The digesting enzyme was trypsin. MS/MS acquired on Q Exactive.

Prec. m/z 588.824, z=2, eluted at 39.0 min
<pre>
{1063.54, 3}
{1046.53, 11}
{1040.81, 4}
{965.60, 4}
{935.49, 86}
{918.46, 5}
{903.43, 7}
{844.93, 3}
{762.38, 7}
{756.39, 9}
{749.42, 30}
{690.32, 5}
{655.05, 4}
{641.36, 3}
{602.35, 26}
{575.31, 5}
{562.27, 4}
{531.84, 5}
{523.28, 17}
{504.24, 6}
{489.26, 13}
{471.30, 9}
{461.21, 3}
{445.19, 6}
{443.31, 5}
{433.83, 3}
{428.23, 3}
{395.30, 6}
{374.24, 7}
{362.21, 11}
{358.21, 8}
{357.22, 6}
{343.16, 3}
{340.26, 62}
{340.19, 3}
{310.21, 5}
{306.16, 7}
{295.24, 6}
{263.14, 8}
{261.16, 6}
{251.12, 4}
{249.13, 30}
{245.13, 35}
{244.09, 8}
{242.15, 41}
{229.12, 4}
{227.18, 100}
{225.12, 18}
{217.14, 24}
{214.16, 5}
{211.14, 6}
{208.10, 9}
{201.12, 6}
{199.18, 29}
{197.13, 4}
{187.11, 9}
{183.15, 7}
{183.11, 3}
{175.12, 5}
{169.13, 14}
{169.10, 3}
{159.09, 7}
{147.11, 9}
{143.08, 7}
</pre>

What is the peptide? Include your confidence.
  LQWFLDQVK (firm, 99%)

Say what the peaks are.
147.11 y1
159.09 immonium W
214.16 a2
225.12 b2-NH3
242.15 b2
343.16 internal DQV
357.22 y3-NH3
374.24 y3
428.23 b3
489.26 y4
504.24 internal FLDQ
523.28 y8-H2O^2
562.27 internal WFLD
602.35 y5
749.42 y6
935.49 y7
1046.53 y8-NH3

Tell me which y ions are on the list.
y1, y3, y4, y5, y6 and y7.